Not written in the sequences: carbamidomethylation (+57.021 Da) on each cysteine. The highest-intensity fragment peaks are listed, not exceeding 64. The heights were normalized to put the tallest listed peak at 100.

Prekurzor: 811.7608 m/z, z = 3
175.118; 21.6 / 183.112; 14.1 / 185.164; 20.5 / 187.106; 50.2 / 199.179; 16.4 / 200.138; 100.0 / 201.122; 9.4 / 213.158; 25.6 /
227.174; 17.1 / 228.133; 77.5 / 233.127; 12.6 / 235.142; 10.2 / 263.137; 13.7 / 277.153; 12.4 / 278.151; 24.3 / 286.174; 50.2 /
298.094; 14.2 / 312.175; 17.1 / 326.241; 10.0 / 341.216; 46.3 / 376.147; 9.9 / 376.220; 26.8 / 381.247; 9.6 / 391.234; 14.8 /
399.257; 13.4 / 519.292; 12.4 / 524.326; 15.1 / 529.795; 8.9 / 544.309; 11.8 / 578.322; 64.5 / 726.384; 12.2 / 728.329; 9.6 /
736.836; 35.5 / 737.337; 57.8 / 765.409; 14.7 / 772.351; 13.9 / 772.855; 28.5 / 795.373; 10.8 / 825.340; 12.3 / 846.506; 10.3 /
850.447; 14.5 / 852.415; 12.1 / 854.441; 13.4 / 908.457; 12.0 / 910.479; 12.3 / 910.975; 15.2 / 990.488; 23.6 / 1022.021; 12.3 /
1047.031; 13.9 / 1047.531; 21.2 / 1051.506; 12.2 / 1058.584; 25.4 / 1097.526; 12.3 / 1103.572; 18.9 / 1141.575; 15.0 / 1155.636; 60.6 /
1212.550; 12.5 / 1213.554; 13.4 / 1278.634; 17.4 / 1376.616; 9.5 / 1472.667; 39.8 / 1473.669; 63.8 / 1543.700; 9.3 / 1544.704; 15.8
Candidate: NILICHVSGFHPPDITIQLMK, very high
Modified residues: only the fixed ones
Elemental formula: C110H177N29O29S2
Calculated mass: 2432.2708 Da
Precursor error: -4.2 ppm
Protein match: Beta-2-microglobulin (LOC115595308, A0A671TNM3)
Residues: 40-60
Organism: Sparus aurata
Observed mass: 2432.261 Da
Fragment assignments: 200.138: a2, 228.133: b2, 278.151: y2, 341.216: b3, 391.234: y3, 519.292: y4, 529.795: y9++, 578.322: y10++, 846.506: y7, 850.447: b7, 910.479: y16++, 910.975: y16++ isotope, 990.488: y17++, 1022.021: b18++, 1047.031: y18++, 1047.531: y18++ isotope, 1058.584: y9, 1103.572: y19++, 1141.575: b10, 1155.636: y10, 1278.634: b11

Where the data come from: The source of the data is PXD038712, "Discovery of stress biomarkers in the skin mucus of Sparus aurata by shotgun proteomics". Biological source: Sparus aurata. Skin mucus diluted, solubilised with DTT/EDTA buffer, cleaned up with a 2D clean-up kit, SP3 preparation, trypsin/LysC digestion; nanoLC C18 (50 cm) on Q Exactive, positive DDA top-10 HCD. Experimental condition: material: skin mucus; treatment: hypoxia. Enzyme used for proteolysis: trypsin. The instrument used was Q Exactive.